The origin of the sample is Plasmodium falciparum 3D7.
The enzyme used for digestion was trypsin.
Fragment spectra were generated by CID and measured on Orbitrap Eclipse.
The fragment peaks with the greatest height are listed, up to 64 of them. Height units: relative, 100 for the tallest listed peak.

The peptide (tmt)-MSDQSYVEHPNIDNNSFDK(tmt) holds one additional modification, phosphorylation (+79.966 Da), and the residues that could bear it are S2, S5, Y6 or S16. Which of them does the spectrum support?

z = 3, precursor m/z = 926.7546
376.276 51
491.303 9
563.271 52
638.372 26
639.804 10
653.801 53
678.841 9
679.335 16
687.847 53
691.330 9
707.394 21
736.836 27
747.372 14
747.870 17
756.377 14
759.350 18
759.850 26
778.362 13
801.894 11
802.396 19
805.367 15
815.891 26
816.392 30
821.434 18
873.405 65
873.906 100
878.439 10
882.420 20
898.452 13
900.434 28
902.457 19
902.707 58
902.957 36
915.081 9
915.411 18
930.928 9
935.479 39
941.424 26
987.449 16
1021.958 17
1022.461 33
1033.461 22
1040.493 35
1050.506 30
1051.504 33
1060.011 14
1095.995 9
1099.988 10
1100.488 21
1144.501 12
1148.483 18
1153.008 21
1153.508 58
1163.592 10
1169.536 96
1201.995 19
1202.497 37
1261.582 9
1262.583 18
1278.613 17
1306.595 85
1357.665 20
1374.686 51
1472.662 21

Assigned site S16: (tmt)-MSDQSYVEHPNIDNNS(ph)FDK(tmt). For b13^2+ at 873.405, b8 at 1169.536 and b9 at 1306.595, S16 gives a match and placement on Y6 gives none. The evidence from b13^2+ at 873.405, b8 at 1169.536 and b9 at 1306.595 fits S16 and not S5. Placement on S16 fits b13^2+ at 873.405, b8 at 1169.536 and b9 at 1306.595; placement on S2 does not.

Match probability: 0.99
Peak annotations:
376.276: y1
491.303: y2
563.271: b3
638.372: y3
653.801: b9^2+
687.847: y10-98^2+
691.330: b4
707.394: y4-98
736.836: y10^2+
756.377: y11-98^2+
759.350: b11^2+
759.850: b11^2+ isotope
778.362: b5
805.367: y4
815.891: b12^2+
816.392: b12^2+ isotope
821.434: y5-98
873.405: b13^2+
873.906: b13^2+ isotope
935.479: y6-98
941.424: b6
987.449: b15^2+
1021.958: b16-98^2+
1022.461: b16-98^2+ isotope
1033.461: y6
1040.493: b7
1050.506: y7-98
1051.504: y7-98 isotope
1099.988: y16-17^2+
1100.488: y16-17^2+ isotope
1148.483: y7
1153.008: b18-98^2+
1163.592: y8-98
1169.536: b8
1201.995: b18^2+
1202.497: b18^2+ isotope
1306.595: b9
1374.686: y10-98
1472.662: y10